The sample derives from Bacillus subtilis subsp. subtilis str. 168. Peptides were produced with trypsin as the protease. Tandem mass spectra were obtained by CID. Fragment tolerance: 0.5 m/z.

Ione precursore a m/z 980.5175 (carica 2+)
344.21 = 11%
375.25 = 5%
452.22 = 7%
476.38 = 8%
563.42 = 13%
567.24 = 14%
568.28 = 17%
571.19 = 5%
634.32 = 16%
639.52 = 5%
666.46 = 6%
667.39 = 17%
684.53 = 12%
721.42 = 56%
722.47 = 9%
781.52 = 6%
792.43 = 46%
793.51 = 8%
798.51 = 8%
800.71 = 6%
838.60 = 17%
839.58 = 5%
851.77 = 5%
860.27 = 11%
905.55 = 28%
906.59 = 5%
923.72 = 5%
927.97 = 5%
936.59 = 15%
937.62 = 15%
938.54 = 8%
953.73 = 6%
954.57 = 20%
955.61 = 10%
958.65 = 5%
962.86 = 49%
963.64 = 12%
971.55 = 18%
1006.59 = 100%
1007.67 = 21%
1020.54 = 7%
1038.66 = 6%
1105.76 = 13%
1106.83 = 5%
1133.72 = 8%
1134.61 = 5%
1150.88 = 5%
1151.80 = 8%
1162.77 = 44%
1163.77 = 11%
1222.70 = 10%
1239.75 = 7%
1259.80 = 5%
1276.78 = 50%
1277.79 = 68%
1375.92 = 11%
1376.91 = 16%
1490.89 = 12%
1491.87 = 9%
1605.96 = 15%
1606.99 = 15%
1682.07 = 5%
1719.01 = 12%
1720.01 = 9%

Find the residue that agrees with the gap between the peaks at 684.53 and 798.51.
The step is 113.98; asparagine (N) has residue mass 114.04 and matches it.

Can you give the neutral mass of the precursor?
1959.020 Da, from (m/z − 1.00728) × 2.

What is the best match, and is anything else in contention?
#1 QIIDDVNGVTLASASTLDK	99%

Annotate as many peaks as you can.
y3 = 375.25, b4-H2O = 452.22, y4 = 476.38, y5 = 563.42, b5-H2O = 567.24, b5-NH3 = 568.28, y6 = 634.32, b6-H2O = 666.46, b6-NH3 = 667.39, b6 = 684.53, y7 = 721.42, y7 isotope = 722.47, b7-NH3 = 781.52, y8 = 792.43, y8 isotope = 793.51, b7 = 798.51, b8-NH3 = 838.60, b8-NH3 isotope = 839.58, y17^2+ = 860.27, y9 = 905.55, y9 isotope = 906.59, b9-H2O = 936.59, b9-NH3 = 937.62, b9-NH3 isotope = 938.54, b9 = 954.57, b9 isotope = 955.61, precursor-H2O^2+ = 971.55, y10 = 1006.59, y10 isotope = 1007.67, b10-NH3 = 1038.66, y11 = 1105.76, y11 isotope = 1106.83, y12 = 1162.77, y12 isotope = 1163.77, b12-NH3 = 1222.70, b12 = 1239.75, y13-NH3 = 1259.80, y13 = 1276.78, y14 = 1375.92, y15 = 1490.89, y15 isotope = 1491.87, y16 = 1605.96, y16 isotope = 1606.99, b17-NH3 = 1682.07, y17 = 1719.01, y17 isotope = 1720.01

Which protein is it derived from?
Large ribosomal subunit protein uL18 (rplR, P46899), residues 43 to 61.